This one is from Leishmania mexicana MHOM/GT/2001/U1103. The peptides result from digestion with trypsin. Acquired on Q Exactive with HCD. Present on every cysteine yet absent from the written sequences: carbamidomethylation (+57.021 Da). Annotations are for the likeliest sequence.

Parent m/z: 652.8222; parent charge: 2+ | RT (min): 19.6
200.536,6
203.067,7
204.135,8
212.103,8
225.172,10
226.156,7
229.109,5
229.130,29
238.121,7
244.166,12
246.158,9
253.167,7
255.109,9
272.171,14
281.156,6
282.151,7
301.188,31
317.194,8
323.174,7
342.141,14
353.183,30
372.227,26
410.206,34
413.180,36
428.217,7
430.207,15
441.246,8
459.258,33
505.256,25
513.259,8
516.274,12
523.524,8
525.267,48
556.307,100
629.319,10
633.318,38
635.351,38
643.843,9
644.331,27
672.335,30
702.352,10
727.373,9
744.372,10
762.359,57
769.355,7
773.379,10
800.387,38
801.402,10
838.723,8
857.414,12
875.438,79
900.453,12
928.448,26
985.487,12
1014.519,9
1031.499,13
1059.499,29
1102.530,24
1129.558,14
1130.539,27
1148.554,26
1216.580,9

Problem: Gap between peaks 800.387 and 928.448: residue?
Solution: The spacing of 128.061 matches glutamine (Q), whose residue mass is 128.059.

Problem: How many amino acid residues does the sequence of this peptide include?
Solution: 11 residues.

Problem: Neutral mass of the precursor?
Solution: Mass (neutral) 1303.630 Da, computed as (m/z − 1.00728) × 2.

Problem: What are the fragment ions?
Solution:
* 246.158 = y(2)
* 505.256 = y(4)
* 633.318 = y(5)
* 762.359 = y(6)
* 875.438 = y(7)
* 516.274 = y(8) 2+
* 430.207 = b(4)
* 672.335 = b(6)
* 800.387 = b(7)
* 928.448 = b(8)
* 1059.499 = b(9)
* 1130.539 = b(10)
* 229.130 = y(2)-NH3
* 857.414 = y(7)-H2O
* 1014.519 = y(8)-NH3
* 1129.558 = y(9)-NH3
* 1216.580 = y(10)-NH3
* 413.180 = b(4)-NH3
* 900.453 = a(8)
* 1031.499 = a(9)
* 1102.530 = a(10)
* 203.067 = internal SD

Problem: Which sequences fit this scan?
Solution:
1) ASDRIEQQMAR (prob. 99%)

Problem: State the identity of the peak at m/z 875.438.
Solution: Ion y(7) is the peak at m/z 875.438: the last 7 residues (IEQQMAR), charge 1+.